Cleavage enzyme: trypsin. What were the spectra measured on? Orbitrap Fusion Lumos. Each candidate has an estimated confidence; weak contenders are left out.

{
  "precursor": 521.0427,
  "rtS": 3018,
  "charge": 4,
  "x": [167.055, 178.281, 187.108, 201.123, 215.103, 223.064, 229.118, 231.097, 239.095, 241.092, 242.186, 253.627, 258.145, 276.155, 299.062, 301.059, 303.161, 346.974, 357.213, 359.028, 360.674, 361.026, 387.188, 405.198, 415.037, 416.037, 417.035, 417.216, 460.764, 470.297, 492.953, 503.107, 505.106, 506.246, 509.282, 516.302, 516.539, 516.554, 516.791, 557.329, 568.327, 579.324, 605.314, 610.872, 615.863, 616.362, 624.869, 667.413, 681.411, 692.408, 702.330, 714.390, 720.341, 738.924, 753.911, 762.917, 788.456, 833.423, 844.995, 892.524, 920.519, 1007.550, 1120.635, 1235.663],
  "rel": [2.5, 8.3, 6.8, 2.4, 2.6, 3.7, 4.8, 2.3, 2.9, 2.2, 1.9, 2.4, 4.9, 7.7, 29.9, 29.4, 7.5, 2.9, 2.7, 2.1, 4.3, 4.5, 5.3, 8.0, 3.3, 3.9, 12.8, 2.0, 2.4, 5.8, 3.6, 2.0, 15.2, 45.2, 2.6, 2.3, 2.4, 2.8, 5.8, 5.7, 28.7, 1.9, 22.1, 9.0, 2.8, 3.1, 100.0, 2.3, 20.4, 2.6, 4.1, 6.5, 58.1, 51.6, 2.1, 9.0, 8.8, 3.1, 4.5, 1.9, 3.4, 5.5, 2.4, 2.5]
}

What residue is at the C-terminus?
It is lysine (K).

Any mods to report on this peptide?
No reportable modification.

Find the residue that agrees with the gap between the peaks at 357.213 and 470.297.
Measured gap 113.084 versus residue mass 113.084: a match to leucine or isoleucine (L/I).

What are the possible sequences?
KIDISPPRVELLDVTEEK
Conf.: 99%
Not ruled out: none found

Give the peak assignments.
187.108: internal DV-CO | 201.123: internal IS | 215.103: internal DV | 229.118: internal ID | 231.097: internal TE | 242.186: b2 | 253.627: y4++ | 258.145: y2-H2O | 276.155: y2 | 303.161: y5++ | 357.213: b3 | 360.674: y6++ | 387.188: y3-H2O | 405.198: y3 | 417.216: y7++ | 470.297: b4 | 492.953: b13+++ | 506.246: y4 | 516.539: prec-H2O++++ | 516.791: prec-NH3++++ | 557.329: b5 | 568.327: b10++ | 579.324: internal PPRVE | 605.314: y5 | 615.863: b11-H2O++ | 616.362: b11-NH3++ | 624.869: b11++ | 681.411: b12++ | 692.408: internal PPRVEL | 702.330: y6-H2O | 714.390: y12++ | 720.341: y6 | 738.924: b13++ | 753.911: y13-H2O++ | 762.917: y13++ | 788.456: b14++ | 833.423: y7

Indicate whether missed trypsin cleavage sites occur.
The enzyme failed to cut after K1 and R8, giving a count of 2.

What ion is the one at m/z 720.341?
The annotation at m/z 720.341 is y6, which stands for the last 6 residues (DVTEEK), charge 1+.

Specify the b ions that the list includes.
b2, b3, b4, b5, b10, b11, b12, b13 and b14.

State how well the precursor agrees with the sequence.
Theoretical m/z 521.0427; mass error +0.1 ppm.